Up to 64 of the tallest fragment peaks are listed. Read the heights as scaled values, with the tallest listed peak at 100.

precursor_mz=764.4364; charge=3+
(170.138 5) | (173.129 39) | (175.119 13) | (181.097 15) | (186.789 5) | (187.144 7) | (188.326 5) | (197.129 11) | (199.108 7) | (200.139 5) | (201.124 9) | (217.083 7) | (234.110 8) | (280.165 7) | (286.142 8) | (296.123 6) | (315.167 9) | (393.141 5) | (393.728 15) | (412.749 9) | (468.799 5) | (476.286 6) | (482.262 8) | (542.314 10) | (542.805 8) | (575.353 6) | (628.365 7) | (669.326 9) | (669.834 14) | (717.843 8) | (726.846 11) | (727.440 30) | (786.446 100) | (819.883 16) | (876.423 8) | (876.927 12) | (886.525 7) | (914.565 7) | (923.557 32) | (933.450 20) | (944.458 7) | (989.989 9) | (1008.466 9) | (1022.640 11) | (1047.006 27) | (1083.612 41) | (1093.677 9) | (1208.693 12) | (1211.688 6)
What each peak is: 175.12 is y1 +R | 476.29 is y4 +TVT | 575.35 is y5 +V | 786.45 is y7 +PN | 393.73 is y7^2 | 1083.61 is y10 +PTV | 542.31 is y10^2 | 628.37 is b6 | 727.44 is b7 +V | 412.75 is b8^2 +P | 923.56 is b9 +V | 1022.64 is b10 +V | 1093.68 is b11 +A | 1208.69 is b12 +D | 173.13 is int(TV-CO) | 181.10 is int(PT-H2O) | 197.13 is int(VP) | 199.11 is int(PT) | 201.12 is int(TV) | 286.14 is int(LGD) | 315.17 is int(NVT) | 482.26 is int(PVVAD)
Assignment: KTLLGDVPVVADPTVPNVTVTR (prob. 99%)
Monoisotopic mass: 2290.2896 Da; Error: -1.0 ppm; Cleavages seen: 11 of 21; Protein: Rho GDP-dissociation inhibitor 2 (Arhgdib, Q61599); Observed mass: 2290.287 Da

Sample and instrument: Sample source (organism): Mus musculus. Digested with trypsin. MS/MS on Orbitrap Exploris 480, fragmentation by HCD.